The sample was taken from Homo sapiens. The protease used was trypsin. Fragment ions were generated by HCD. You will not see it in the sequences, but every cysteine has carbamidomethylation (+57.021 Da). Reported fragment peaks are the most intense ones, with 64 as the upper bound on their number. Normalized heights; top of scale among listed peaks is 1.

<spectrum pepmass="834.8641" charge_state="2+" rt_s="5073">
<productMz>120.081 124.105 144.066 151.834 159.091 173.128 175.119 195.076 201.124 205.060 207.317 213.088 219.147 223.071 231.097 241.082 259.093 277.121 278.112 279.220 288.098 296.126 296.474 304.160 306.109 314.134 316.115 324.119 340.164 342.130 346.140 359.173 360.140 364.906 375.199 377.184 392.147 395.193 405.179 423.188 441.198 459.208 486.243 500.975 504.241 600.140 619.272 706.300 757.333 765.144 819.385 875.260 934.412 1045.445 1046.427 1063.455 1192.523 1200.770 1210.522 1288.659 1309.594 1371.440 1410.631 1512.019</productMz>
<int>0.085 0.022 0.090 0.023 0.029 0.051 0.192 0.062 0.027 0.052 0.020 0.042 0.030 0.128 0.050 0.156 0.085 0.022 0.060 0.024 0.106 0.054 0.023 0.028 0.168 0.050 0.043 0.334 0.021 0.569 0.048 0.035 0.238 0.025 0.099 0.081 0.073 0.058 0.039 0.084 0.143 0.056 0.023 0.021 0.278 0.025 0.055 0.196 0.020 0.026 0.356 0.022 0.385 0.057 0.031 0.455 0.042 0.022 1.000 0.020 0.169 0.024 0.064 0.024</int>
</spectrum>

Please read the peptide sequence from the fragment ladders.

Precursor m/z 834.8641, charge 2+, neutral mass 1667.714 Da.

The y ladder begins at 19.018 (water plus a proton) and is read from the C-terminus:
y1 175.119: +156.101 = R
y2 304.160: +129.041 = E
y3 375.199: +71.039 = A
y4 504.241: +129.042 = E
y5 619.272: +115.031 = D
y6 706.300: +87.028 = S
y7 819.385: +113.085 = L/I
y8 934.412: +115.027 = D
y9 1063.455: +129.043 = E
y10 1210.522: +147.067 = F
y11 1309.594: +99.072 = V
y12 1410.631: +101.037 = T
Subtracting the last y ion from MH+: 258.09 = perhaps E + E

b ladder (N-terminus first), start = proton (1.007):
b2 259.093: +258.086 = perhaps E + E
b3 360.140: +101.047 = T
b4 459.208: +99.068 = V

Reading, N- to C-terminus: <258.086>TVFEDLSDEAER (unresolved stretches are given as masses). Each L may be isoleucine.

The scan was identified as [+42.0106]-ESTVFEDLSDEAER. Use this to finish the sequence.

Gap 258.086 -> [+42.0106]-ES (258.085)
Calculated mass 1667.716 Da; observed 1667.714 Da.

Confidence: secure
Identified fragments:
- 120.081: immonium F
- 144.066: a1
- 173.128: int TV-CO
- 175.119: y1
- 201.124: int TV
- 231.097: a2
- 241.082: b2-H2O
- 259.093: b2
- 277.121: int FE
- 304.160: y2
- 316.115: int DEA
- 342.130: b3-H2O
- 360.140: b3
- 375.199: y3
- 392.147: int FED
- 441.198: b4-H2O
- 459.208: b4
- 504.241: y4
- 619.272: y5
- 706.300: y6
- 819.385: y7
- 934.412: y8
- 1045.445: y9-H2O
- 1046.427: y9-NH3
- 1063.455: y9
- 1210.522: y10
- 1309.594: y11
- 1410.631: y12